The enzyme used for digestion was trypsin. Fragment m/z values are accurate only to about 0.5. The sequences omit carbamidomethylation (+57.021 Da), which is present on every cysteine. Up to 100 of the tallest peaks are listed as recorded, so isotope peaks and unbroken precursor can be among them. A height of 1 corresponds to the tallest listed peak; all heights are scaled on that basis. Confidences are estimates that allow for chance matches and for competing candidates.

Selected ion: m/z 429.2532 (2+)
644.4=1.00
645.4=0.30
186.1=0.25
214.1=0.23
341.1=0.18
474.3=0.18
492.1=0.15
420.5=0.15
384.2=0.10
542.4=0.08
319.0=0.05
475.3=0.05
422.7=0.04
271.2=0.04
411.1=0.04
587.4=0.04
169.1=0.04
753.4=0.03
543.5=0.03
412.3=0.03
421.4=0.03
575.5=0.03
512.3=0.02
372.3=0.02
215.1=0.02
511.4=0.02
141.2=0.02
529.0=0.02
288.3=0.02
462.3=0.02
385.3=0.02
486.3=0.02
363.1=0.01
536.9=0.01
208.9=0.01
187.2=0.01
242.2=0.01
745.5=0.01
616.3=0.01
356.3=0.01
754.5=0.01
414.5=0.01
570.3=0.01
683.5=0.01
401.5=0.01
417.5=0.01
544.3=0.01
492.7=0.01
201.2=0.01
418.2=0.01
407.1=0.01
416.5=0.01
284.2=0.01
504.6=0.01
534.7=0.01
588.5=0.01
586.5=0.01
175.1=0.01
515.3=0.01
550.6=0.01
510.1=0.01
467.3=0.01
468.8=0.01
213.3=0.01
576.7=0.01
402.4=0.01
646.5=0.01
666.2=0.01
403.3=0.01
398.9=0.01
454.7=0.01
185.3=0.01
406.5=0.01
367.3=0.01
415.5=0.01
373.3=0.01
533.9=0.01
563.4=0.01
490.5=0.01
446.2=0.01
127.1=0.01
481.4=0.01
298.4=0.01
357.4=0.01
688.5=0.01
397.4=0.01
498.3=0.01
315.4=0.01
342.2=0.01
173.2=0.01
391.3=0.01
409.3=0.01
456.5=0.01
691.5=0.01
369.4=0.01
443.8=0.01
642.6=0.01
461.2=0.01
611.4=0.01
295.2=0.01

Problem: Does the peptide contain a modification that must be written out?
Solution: No, none to report.

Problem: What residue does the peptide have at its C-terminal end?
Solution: R, that is, arginine.

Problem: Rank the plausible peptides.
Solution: NVGIWLR
Confidence: 0.99

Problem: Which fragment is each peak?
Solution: y5 (644.4), y5 isotope (645.4), a2 (186.1), b2 (214.1), y3 (474.3), precursor-H2O^2 (420.5), b4 (384.2), a5 (542.4), y3 isotope (475.3), y4 (587.4), y6^2 (372.3), b4 isotope (385.3), y4 isotope (588.5)

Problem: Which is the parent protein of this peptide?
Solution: 60S ribosomal protein L18a (CGI_10026412, K1RDM2), residues 77 to 83; the same sequence is also encoded elsewhere (other genes: 3).

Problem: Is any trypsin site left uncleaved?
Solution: No site was missed.